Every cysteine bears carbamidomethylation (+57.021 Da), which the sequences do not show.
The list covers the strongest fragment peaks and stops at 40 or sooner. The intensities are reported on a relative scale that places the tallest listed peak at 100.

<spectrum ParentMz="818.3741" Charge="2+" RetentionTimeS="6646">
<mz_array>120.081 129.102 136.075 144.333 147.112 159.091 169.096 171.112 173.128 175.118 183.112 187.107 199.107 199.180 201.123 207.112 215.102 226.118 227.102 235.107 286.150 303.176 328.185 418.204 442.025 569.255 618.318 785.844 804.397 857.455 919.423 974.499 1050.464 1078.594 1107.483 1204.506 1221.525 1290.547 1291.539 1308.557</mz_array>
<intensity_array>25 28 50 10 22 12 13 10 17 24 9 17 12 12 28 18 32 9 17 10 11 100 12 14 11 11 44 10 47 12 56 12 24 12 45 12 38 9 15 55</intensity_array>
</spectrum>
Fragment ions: 303.18 is y(2) | 919.42 is y(7) | 1308.56 is y(11) | 804.40 is y(6) | 1107.48 is y(9) | 618.32 is y(5) | 1221.53 is y(10) | 215.10 is b(2) | 201.12 is internal IS | 1050.46 is y(8) | 175.12 is y(1) | 187.11 is a(2) | 173.13 is internal IS-CO | 1291.54 is y(11)-NH3 | 418.20 is y(3) | 159.09 is W immonium | 1204.51 is y(10)-NH3 | 328.19 is b(3) | 569.26 is b(6)-NH3 | 286.15 is y(2)-NH3 | 183.11 is internal IS-H2O | 1290.55 is y(11)-H2O
Suggested sequence: VDISNGMDWSLDQR
Confidence: 99%
Monoisotopic mass: 1634.7359 Da
Error: -1.4 ppm
Protein match: Regucalcin (RGN, A0A671YSJ5)
Species: Sparus aurata
Neutral mass: 1634.734 Da

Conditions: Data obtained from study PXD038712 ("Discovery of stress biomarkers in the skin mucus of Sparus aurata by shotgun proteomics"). The sample derives from Sparus aurata. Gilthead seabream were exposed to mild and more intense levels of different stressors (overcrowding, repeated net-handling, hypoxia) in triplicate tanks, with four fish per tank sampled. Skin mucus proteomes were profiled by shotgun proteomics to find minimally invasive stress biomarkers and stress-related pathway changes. Conditions of this sample: material: skin mucus; treatment: repeated net-handling. The peptides come from proteins digested with trypsin. These spectra were measured on Q Exactive.